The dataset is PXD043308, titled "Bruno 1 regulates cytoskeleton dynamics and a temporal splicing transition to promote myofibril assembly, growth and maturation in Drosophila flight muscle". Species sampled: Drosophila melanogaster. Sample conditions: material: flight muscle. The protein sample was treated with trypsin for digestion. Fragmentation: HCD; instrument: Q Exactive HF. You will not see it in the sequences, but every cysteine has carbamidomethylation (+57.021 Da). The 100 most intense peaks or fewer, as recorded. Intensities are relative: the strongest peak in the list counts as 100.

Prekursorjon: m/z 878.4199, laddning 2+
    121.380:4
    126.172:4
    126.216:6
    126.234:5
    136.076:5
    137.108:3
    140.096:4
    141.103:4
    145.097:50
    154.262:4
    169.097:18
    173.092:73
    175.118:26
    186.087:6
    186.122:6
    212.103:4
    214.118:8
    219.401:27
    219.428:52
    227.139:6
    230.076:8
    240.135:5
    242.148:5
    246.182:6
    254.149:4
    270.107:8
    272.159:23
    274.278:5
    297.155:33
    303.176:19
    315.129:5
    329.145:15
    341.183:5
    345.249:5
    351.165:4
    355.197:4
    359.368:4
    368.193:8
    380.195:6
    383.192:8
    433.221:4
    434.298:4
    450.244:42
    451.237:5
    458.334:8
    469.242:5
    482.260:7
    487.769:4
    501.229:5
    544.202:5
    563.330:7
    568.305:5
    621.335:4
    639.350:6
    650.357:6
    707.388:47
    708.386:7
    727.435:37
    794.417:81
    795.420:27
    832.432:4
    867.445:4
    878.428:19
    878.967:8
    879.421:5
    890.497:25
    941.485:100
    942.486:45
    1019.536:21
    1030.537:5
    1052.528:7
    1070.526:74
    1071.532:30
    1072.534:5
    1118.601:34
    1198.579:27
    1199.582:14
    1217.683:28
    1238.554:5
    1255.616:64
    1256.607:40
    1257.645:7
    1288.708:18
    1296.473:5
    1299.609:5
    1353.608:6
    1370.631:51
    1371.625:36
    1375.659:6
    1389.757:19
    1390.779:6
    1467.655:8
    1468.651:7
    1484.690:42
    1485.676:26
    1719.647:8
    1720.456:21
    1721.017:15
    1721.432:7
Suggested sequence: TAVNDGQEFSGSIFQR
Conf.: 0.99
Molecular formula: C75H114N22O27; Monoisotopic mass: 1754.8224 Da; Precursor error: +1.6 ppm; Intensity explained: 60%; Bonds covered: 14 of 15; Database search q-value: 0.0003; Source protein: Voltage-dependent anion-selective channel (porin, Q94920); Residues: 181-196; Species: Drosophila melanogaster
Annotation: a2 145.097; b2 173.092; y1 175.118; int. GQ 186.087; int. VN-CO 186.122; int. VN 214.118; int. ND 230.076; b3-H2O 254.149; b3 272.159; y2 303.176; int. GQE 315.129; int. VND 329.145; b4-H2O 368.193; y3-NH3 433.221; y3 450.244; b5 501.229; y4 563.330; y5 650.357; y6 707.388; y6 isotope 708.386; y7 794.417; y7 isotope 795.420; y8 941.485; y8 isotope 942.486; y9-H2O 1052.528; y9 1070.526; y9 isotope 1071.532; y9 2nd isotope 1072.534; y10 1198.579; y10 isotope 1199.582; y11 1255.616; y12-NH3 1353.608; y12 1370.631; y12 isotope 1371.625; y13-NH3 1467.655; y13-NH3 isotope 1468.651; y13 1484.690